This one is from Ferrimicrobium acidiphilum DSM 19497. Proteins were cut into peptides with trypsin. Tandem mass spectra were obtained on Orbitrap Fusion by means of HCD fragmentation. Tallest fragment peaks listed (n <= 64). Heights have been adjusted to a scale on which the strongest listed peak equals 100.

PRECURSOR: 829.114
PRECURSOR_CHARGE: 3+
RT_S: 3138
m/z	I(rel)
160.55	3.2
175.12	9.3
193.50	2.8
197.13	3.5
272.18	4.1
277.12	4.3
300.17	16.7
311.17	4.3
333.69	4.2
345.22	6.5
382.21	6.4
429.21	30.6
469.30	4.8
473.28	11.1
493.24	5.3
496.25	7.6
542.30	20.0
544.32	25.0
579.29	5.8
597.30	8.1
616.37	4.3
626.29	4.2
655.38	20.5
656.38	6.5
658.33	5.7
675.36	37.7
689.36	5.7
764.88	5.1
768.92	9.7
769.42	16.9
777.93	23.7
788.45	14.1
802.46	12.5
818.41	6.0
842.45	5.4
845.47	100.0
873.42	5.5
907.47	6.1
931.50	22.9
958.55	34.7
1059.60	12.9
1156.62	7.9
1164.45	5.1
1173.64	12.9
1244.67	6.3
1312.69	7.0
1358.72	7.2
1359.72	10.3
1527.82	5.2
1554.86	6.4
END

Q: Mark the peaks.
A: {"175.12": "y1 +R", "345.22": "y3 +AV", "473.28": "y4 +Q", "544.32": "y5 +A", "675.36": "y6 +M", "788.45": "y7 +L", "845.47": "y8 +G", "958.55": "y9 +L", "1059.60": "y10 +T", "1173.64": "y11 +N", "1358.72": "y13 +NA", "777.93": "y15++ +PV", "842.45": "y16++ +E", "300.17": "b2 +IW", "429.21": "b3 +E", "542.30": "b4 +L", "655.38": "b5 +L", "802.46": "b6 +F", "931.50": "b7 +E", "1312.69": "b11", "1156.62": "y11-NH3", "768.92": "y15-H2O++", "769.42": "y15-NH3++", "907.47": "y17-NH3++", "272.18": "a2", "197.13": "internal PV", "277.12": "internal FE", "311.17": "internal PVN", "382.21": "internal PVNA", "496.25": "internal PVNAN", "597.30": "internal PVNANT", "1359.72": "y13 13C"}

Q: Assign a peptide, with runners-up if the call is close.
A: IWELLFEPVNANTLGLMAQAVR, probability 99%